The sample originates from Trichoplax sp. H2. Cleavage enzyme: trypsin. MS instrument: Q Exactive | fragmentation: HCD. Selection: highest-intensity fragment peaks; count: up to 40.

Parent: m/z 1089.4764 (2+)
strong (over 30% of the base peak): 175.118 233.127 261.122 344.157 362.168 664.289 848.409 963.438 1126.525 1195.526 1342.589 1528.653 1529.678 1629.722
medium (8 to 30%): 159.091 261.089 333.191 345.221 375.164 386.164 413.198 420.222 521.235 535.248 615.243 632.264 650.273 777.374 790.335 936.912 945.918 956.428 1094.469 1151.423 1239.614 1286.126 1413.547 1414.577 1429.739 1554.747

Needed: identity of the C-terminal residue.
Lysine [K].

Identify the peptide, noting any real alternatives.
SSNPYTWFTMDAIEDSWK (99%)

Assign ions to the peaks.
333.191 = y(2)+, 420.222 = y(3)+, 535.248 = y(4)+, 664.289 = y(5)+, 777.374 = y(6)+, 848.409 = y(7)+, 963.438 = y(8)+, 1094.469 = y(9)+, 1195.526 = y(10)+, 1342.589 = y(11)+, 1528.653 = y(12)+, 1629.722 = y(13)+, 386.164 = b(4)+, 650.273 = b(6)+, 936.912 = y(15)-NH3++, 632.264 = b(6)-H2O+, 261.122 = a(3)+, 344.157 = int. PYT-H2O, 362.168 = int. PYT, 375.164 = int. NPY, 159.091 = W immonium

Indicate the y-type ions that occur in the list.
y2, y3, y4, y5, y6, y7, y8, y9, y10, y11, y12 and y13.

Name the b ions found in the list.
b4 and b6.

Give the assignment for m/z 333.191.
The peak at m/z 333.191 is the ion y(2)+, which here means the last 2 residues (WK), charge 1+.